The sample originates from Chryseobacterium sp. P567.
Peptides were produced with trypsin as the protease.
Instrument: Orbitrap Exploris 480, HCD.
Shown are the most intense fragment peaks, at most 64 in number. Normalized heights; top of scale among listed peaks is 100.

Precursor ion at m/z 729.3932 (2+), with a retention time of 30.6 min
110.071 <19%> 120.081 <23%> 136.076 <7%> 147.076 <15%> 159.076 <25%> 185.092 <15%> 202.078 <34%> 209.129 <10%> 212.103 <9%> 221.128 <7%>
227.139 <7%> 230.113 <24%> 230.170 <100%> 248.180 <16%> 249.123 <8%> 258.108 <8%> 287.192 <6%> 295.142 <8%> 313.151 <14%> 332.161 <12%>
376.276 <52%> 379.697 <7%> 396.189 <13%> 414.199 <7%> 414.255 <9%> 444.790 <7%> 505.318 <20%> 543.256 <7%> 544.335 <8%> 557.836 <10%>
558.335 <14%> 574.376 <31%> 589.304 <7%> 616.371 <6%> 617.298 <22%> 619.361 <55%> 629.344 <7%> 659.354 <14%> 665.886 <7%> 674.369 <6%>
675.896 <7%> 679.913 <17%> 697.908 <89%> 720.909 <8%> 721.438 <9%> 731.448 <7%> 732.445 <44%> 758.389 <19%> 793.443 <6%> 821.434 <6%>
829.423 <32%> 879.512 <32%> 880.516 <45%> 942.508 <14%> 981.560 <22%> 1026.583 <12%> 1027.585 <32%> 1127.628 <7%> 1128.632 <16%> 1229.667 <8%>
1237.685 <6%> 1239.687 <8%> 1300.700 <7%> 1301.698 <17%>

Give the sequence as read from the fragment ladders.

A neutral mass of 1456.772 Da follows from the precursor at m/z 729.3932 with charge 2+.

Reading the y ions from the C-terminus, with water plus a proton (19.018) as the start:
y1 376.276: +357.258 = K(+229.16)
y2 505.318: +129.042 = E
y3 619.361: +114.043 = N
y4 732.445: +113.084 = L/I
y5 879.512: +147.067 = F
y6 1026.583: +147.071 = F
y7 1127.628: +101.045 = T
Last y -> MH+ (whole peptide): 330.15 = a gap, not read here

b ions: N-terminus first, starting mass one proton (1.007):
b2 159.076: +158.069 = tentatively A + S, or G + T, order unknown
b3 230.113: +71.037 = A

Given the precursor mass, the b ion at 230.113 and the y ion at 1127.628 break bonds that are 101.05 apart: T

Result: <gap 158.069>ATTFFLNEK(+229.16), incomplete where a mass is shown. Read L as L or I.

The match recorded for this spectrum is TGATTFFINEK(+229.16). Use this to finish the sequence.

158.069: TG, 158.069 by calculation
Peptide mass: 1456.776 Da (calculated).

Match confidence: very strong, 99%
Assignments:
* 376.276 = y1 +K(+229.16)
* 505.318 = y2 +E
* 619.361 = y3 +N
* 732.445 = y4 +I
* 879.512 = y5 +F
* 1026.583 = y6 +F
* 1127.628 = y7 +T
* 159.076 = b2 +TG
* 230.113 = b3 +A
* 212.103 = b3-H2O
* 313.151 = b4-H2O
* 414.199 = b5-H2O
* 396.189 = int. TFF
* 120.081 = immonium F
* 230.170 = intact tag